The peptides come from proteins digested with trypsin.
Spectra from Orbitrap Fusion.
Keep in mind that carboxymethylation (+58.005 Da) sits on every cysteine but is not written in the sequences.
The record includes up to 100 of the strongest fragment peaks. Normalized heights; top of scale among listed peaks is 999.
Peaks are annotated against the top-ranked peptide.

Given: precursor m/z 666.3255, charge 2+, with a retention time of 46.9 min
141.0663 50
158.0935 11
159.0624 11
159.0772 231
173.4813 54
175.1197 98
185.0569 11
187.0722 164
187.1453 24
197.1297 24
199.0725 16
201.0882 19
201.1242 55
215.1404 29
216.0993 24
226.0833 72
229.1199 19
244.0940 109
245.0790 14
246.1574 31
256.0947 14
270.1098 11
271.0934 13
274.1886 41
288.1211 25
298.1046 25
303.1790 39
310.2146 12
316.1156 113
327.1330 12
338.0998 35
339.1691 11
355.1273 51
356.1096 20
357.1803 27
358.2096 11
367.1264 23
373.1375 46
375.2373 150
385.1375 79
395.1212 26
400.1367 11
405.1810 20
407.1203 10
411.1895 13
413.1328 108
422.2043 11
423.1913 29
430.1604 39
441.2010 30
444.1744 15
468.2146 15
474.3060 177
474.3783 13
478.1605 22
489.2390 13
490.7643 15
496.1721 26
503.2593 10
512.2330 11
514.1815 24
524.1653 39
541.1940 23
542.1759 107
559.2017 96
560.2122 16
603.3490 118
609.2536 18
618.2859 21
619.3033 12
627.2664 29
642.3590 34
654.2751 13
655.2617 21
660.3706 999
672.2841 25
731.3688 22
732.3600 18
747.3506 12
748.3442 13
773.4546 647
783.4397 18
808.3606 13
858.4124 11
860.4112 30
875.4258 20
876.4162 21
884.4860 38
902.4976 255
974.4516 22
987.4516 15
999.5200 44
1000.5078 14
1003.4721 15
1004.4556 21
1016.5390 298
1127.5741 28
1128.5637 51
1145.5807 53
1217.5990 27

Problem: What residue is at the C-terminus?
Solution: Arginine (R).

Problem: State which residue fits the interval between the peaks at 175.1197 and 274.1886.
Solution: The residue matching the gap of 99.0689 is valine (V), residue mass 99.0684.

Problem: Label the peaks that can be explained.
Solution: y1 at 175.1197 | y2 at 274.1886 | y3 at 375.2373 | y4 at 474.3060 | y5 at 603.3490 | y6 at 660.3706 | y7 at 773.4546 | y8 at 902.4976 | y9 at 1016.5390 | y10 at 1145.5807 | b2 at 187.0722 | b3 at 316.1156 | b4 at 430.1604 | b5 at 559.2017 | b6 at 672.2841 | y1-NH3 at 158.0935 | y3-NH3 at 358.2096 | y6-H2O at 642.3590 | y8-H2O at 884.4860 | y9-NH3 at 999.5200 | y10-H2O at 1127.5741 | y10-NH3 at 1128.5637 | b3-H2O at 298.1046 | b4-NH3 at 413.1328 | b5-H2O at 541.1940 | b5-NH3 at 542.1759 | b6-H2O at 654.2751 | b6-NH3 at 655.2617 | a2 at 159.0772 | a3 at 288.1211 | int(AE) at 201.0882 | int(VT) at 201.1242 | int(EN-CO) at 216.0993 | int(EN-H2O) at 226.0833 | int(EV) at 229.1199 | int(EN) at 244.0940 | int(NEL-H2O) at 339.1691 | int(ENE-H2O) at 355.1273 | int(NEL) at 357.1803 | int(ENE) at 373.1375 | int(AENE) at 444.1744

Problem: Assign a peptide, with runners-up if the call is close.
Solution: N(deam)AENELGEVTVR
Assignment confidence: fairly high, 95%